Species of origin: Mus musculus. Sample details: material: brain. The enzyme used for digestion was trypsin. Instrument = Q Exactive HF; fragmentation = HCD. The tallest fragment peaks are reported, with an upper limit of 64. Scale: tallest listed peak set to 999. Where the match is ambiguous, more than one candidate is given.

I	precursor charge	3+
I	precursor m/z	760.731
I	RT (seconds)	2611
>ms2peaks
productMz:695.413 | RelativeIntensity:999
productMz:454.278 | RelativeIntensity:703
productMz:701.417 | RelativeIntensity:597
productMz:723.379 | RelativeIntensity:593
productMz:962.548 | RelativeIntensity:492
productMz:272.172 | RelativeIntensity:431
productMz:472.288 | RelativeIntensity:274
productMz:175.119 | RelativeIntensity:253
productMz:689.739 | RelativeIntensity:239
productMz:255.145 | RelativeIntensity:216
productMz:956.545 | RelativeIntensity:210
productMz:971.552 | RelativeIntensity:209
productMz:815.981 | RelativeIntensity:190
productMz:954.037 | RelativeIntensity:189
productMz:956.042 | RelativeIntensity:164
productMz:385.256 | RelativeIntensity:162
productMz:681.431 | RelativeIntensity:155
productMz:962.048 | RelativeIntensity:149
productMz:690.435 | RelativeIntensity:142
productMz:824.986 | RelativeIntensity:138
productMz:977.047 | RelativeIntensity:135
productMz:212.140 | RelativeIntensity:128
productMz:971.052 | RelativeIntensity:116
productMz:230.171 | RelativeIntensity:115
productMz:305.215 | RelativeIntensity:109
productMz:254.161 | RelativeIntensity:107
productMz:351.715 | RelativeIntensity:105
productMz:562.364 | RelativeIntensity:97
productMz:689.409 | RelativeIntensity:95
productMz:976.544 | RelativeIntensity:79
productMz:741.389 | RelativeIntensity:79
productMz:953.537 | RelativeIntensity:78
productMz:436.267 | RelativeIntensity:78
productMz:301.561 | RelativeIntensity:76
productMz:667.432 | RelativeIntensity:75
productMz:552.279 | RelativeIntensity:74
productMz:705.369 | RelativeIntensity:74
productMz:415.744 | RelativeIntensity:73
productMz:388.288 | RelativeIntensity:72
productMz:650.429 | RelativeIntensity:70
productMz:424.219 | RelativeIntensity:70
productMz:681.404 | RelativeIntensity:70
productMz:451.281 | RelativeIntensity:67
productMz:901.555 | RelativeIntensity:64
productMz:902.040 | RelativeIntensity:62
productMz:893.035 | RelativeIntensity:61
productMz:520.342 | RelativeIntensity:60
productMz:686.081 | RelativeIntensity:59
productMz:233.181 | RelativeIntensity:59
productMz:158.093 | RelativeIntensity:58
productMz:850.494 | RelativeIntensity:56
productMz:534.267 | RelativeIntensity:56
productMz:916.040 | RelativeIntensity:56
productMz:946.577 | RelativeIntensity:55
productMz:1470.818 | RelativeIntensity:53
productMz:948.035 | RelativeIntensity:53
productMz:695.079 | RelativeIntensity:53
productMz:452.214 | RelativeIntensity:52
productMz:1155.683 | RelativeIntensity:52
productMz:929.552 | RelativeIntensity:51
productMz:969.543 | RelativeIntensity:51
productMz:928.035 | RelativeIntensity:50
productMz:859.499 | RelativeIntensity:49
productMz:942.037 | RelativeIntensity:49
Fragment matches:
y1 +R: 175.119
y2 +P: 272.172
y3 +L: 385.256
b2 +(tmtpro)-TR: 562.364
y1-NH3: 158.093
y2-H2O: 254.161
y2-NH3: 255.145
y4-H3PO4: 454.278
y7-H3PO4: 723.379
y8-H3PO4: 1155.683
b4-H3PO4^2+: 351.715
b5-H3PO4^2+: 415.744
b6-H3PO4: 929.552
b7-H3PO4^2+: 681.431
b10-H3PO4^2+: 815.981
tag ion: 305.215
Peptide call: (tmtpro)-TRAS(ph)QVK(tmtpro)PGDS(ph)LPR
Match confidence: 0.85
Other possibilities: (tmtpro)-T(ph)RASQVK(tmtpro)PGDS(ph)LPR 0.15
The doubt is over which residue is modified.
Modifications: a TMTpro tag on the N-terminus, phosphorylation on S4, a TMTpro tag on K7 and phosphorylation on S11; Theoretical neutral mass: 2279.1685 Da; Intensity explained: 35%; Bonds covered: 4 of 13; Residues whose order the peaks leave open: T1-R2, A3-S11